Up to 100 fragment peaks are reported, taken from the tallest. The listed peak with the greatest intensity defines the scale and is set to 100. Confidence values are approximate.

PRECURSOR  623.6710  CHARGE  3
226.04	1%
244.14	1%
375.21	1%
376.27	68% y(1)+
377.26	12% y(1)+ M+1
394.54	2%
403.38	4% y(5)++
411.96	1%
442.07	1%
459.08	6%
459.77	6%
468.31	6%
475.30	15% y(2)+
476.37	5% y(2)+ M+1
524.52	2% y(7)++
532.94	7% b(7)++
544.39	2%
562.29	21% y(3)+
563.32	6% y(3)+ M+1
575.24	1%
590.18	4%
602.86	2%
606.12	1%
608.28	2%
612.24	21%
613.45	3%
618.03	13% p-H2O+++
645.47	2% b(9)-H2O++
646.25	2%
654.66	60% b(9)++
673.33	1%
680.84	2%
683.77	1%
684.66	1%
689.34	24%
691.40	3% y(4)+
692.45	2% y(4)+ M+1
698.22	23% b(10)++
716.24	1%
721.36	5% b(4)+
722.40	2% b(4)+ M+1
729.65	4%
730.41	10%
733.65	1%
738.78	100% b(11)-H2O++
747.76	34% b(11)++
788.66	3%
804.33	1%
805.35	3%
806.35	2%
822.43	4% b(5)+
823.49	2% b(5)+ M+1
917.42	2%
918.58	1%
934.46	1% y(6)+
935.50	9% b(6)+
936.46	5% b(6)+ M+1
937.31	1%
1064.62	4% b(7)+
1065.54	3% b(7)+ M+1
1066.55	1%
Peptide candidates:
1) (tmt)-ENTFTIENESVK(tmt) 0.99
Mods: a TMT 6/10/11-plex tag on the N-terminus and a TMT 6/10/11-plex tag on K12; Molecular formula: C76[13C]8H135N17[15N]2O28; Calculated mass: 1867.9933 Da; Matched intensity: 77%; From protein: Elongator complex protein 2 (ELP2, Q6IA86); Residues: 257-268; Order not shown by the fragments: E1-F4

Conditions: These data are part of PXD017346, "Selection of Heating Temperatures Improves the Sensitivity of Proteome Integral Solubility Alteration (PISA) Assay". Sample source (organism): Homo sapiens. The sample: material: cell line lysate. Enzyme used for proteolysis: trypsin. MS2 spectra: CID, acquired on Orbitrap Fusion. Low-resolution MS/MS; allow 0.5 m/z on fragment masses.